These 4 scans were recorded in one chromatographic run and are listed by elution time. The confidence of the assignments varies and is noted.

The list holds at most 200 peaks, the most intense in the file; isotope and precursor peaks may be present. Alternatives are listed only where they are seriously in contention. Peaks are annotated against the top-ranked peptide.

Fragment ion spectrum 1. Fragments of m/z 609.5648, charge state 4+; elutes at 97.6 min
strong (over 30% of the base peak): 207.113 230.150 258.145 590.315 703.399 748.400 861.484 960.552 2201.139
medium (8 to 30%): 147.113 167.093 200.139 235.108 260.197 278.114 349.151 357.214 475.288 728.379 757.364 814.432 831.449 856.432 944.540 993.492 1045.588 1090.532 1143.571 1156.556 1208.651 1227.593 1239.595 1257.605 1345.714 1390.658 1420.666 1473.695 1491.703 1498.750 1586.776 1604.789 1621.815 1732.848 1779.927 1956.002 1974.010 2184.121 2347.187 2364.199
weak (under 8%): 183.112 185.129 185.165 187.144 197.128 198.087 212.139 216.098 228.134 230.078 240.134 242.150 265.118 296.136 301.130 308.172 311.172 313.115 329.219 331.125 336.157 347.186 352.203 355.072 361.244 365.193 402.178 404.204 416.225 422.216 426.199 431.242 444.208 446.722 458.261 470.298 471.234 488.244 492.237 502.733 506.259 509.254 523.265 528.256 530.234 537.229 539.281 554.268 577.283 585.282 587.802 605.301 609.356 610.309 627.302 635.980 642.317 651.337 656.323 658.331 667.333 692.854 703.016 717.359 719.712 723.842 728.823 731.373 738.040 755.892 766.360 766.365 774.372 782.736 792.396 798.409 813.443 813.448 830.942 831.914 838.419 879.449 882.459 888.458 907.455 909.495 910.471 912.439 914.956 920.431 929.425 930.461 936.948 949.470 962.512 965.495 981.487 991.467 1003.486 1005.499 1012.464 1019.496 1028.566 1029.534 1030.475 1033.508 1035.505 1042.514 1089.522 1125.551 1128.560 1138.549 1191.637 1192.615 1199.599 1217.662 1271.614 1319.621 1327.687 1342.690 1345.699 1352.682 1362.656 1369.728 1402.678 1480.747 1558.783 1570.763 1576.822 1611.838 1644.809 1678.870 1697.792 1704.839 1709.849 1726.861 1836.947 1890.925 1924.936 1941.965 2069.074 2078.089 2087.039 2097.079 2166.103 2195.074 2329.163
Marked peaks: 147.113: y1, 198.087: int(NT-H2O), 200.139: int(NI-CO), 207.113: a2, 216.098: int(NT), 228.134: int(NI), 230.078: int(DN), 235.108: b2, 242.150: int(LQ), 260.197: y2, 265.118: int(TY), 278.114: int(YN), 296.136: int(H[+57.0215]T), 301.130: int(HY), 308.172: int(IH[+57.0215]), 313.115: int(DNT-H2O), 331.125: int(DNT), 336.157: int(TYA), 349.151: b3, 352.203: y6++, 361.244: y3, 402.178: int(HYT), 422.216: int(NIH[+57.0215]), 444.208: int(LDNT), 458.261: y4-NH3, 471.234: int(YAVH), 475.288: y4, 506.259: int(YTLQ), 523.265: int(NIH[+57.0215]T), 530.234: int(H[+57.0215]TYA), 585.282: int(YNIH[+57.0215]), 590.315: y5, 703.399: y6, 757.364: b6, 813.448: y7-H2O, 814.432: y7-NH3, 830.942: y14-H2O++, 914.956: b15-NH3++, 920.431: b7, 944.540: y8, 991.467: b8, 1028.566: y9-NH3, 1045.588: y9, 1090.532: b9, 1191.637: y10-NH3, 1199.599: a10, 1208.651: y10, 1227.593: b10, 1345.714: y11, 1362.656: a11, 1390.658: b11, 1473.695: b12-H2O, 1491.703: b12, 1586.776: b13-H2O, 1604.789: b13, 1678.870: y14, 1732.848: b14, 1779.927: y15, 1956.002: y16-H2O, 1974.010: y16, 2069.074: y17-H2O, 2184.121: y18-NH3, 2201.139: y18, 2347.187: y19-NH3, 2364.199: y19
Putative peptide: AYNIH[+57.0215]TYAVHYTLQLDNTIK (prob. 0.75); alternatively something unlisted (prob. 0.25)

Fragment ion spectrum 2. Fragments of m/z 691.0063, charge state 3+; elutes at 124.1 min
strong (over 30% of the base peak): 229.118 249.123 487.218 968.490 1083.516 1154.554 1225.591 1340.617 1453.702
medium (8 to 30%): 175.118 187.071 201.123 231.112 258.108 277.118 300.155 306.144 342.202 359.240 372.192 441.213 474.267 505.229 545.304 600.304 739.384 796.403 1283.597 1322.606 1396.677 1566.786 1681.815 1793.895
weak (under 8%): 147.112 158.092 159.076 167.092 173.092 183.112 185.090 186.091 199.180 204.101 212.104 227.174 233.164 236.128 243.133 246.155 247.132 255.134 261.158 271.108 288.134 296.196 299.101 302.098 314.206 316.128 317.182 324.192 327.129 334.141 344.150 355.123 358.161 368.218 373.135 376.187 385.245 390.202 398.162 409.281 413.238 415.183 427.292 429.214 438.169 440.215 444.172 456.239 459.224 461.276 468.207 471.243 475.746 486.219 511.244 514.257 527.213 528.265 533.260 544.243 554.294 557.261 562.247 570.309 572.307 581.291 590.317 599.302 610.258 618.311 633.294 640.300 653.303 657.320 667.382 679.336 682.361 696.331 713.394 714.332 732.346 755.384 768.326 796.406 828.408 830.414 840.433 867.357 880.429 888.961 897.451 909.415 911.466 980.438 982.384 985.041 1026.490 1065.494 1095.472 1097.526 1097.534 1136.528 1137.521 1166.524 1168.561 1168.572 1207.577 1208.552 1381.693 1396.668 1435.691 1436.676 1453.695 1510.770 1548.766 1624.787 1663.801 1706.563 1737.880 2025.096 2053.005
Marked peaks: 158.092: y1-NH3, 159.076: int(TG), 173.092: int(AT), 175.118: y1, 187.071: int(DA), 199.180: int(LI-CO), 201.123: int(LD-CO), 227.174: int(LI), 229.118: int(LD), 233.164: int(FL-CO), 246.155: y2, 249.123: a2, 258.108: int(DAA), 261.158: int(FL), 277.118: b2, 300.155: int(IDA), 342.202: int(LDL), 359.240: y3, 372.192: b3-H2O, 376.187: int(FLD), 390.202: b3, 413.238: int(LIDA), 456.239: y9++, 474.267: y4, 487.218: b4-H2O, 505.229: b4, 533.260: y10-H2O++, 545.304: y5, 590.317: a5, 600.304: b5-H2O, 618.311: b5, 682.361: y6, 739.384: y7, 828.408: b7-H2O, 840.433: y8, 911.466: y9, 1083.516: y10, 1137.521: y11-NH3, 1154.554: y11, 1207.577: y12-H2O, 1225.591: y12, 1322.606: y13-H2O, 1340.617: y13, 1435.691: y14-H2O, 1436.676: y14-NH3, 1453.702: y14, 1548.766: y15-H2O, 1566.786: y15, 1663.801: y16-H2O, 1681.815: y16
Putative peptide: EFLDLIDAAD[+57.0215]ATGHADIAR (prob. 0.45); alternatively EFLDLIDAADATGH[+57.0215]ADIAR (prob. 0.30); alternatively something unlisted (prob. 0.25)
The doubt is over which residue is modified.

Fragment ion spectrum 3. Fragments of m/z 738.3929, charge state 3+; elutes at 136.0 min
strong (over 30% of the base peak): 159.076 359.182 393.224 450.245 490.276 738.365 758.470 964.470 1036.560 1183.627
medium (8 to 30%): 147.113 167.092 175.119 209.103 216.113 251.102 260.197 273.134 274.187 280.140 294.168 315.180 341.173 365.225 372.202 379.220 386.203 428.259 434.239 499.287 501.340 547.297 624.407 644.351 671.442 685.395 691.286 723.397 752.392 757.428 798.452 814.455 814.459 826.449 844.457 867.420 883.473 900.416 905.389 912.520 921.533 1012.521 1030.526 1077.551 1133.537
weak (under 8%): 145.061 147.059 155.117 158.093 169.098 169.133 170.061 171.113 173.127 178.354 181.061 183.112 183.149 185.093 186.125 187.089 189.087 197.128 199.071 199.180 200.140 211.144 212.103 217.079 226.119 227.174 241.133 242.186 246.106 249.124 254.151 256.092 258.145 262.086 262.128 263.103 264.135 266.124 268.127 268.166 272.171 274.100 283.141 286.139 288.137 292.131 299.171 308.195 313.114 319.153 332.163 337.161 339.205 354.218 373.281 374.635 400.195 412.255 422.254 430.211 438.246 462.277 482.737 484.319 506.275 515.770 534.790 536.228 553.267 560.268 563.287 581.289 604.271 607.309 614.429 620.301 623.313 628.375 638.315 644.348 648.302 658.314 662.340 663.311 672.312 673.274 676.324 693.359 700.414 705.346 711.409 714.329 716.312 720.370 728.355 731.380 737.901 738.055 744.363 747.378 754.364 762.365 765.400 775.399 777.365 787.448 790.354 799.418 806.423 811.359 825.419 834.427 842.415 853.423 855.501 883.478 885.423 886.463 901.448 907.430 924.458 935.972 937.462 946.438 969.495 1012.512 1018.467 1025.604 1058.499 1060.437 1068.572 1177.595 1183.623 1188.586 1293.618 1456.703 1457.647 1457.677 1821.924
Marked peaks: 147.113: y1, 209.103: b2, 242.186: y2-H2O, 258.145: int(LGS), 260.197: y2, 262.128: b3-H2O, 268.166: int(PLG), 280.140: b3, 294.168: b6++, 299.171: int(GLQ), 308.195: int(LPP), 373.281: y3, 379.220: b8++, 386.203: int(SGLQ), 393.224: b4, 412.255: int(GLQI), 484.319: y4-NH3, 490.276: b5, 501.340: y4, 515.770: b10++, 614.429: y5, 638.315: int(PPLGSE[+57.0215]), 671.442: y6, 700.414: b7, 728.355: b13++, 757.428: b8, 758.470: y7, 826.449: b9-H2O, 844.457: b9, 921.533: y8, 1012.521: b10-H2O, 1030.526: b10, 1036.560: y9, 1177.595: b11, 1183.627: y10, 1456.703: y12
Putative peptide: HAALPPLGSE[+57.0215]FDYSGLQIIK (prob. 0.45); alternatively H[+57.0215]AALPPLGSEFDYSGLQIIK (prob. 0.20); alternatively something unlisted (prob. 0.35)
The doubt is over which residue is modified.

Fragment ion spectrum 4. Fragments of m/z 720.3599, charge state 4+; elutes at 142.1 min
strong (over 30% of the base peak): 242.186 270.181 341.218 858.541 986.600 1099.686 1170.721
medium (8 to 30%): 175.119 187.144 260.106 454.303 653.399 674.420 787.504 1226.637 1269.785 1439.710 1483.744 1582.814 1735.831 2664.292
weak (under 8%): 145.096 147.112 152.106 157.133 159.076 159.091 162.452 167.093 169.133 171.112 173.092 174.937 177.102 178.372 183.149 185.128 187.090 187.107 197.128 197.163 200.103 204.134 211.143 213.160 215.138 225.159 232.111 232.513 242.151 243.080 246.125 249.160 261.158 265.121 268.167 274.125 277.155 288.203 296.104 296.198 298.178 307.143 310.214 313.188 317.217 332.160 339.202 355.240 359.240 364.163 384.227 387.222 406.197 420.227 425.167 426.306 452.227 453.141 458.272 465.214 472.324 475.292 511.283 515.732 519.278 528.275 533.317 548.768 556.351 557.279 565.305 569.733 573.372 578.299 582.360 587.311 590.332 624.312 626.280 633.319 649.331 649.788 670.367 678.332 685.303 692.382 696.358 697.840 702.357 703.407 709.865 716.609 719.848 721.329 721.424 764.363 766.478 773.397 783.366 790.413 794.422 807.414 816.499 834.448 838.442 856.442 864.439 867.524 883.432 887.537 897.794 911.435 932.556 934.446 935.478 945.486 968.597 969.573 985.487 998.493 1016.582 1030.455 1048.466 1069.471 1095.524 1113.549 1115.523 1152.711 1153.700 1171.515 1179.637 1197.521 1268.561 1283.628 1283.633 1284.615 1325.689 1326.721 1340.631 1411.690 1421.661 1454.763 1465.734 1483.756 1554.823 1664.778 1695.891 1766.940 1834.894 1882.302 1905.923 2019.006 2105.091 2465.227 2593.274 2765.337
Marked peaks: 147.112: y1, 159.091: immonium W, 187.144: a2, 197.128: b2-H2O, 215.138: b2, 268.167: b3-H2O, 307.143: y2, 420.227: y3, 533.317: y4, 548.768: y8-NH3++, 557.279: y8++, 670.367: y5, 702.357: y17+++, 856.442: y6, 883.432: b16++, 911.435: b23+++, 985.487: y7, 1095.524: y8-H2O, 1113.549: y8, 1226.637: y9, 1325.689: y10, 1439.710: p++, 2105.091: y17, 2593.274: y21, 2664.292: y22, 2765.337: y23
Putative peptide: LTAEETEH[+57.0215]MALQAAVLQEWHILC[+57.0215]K (prob. 0.20); alternatively LTAE[+57.0215]ETEHMALQAAVLQEWHILC[+57.0215]K (prob. 0.05); alternatively LTAEE[+57.0215]TEHMALQAAVLQEWHILC[+57.0215]K (prob. 0.05); alternatively something unlisted (prob. 0.70)
The doubt is over which residue is modified.

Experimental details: The biological source of the sample is Arabidopsis thaliana. Protein cleavage by trypsin. The technique used to fragment the peptides was HCD.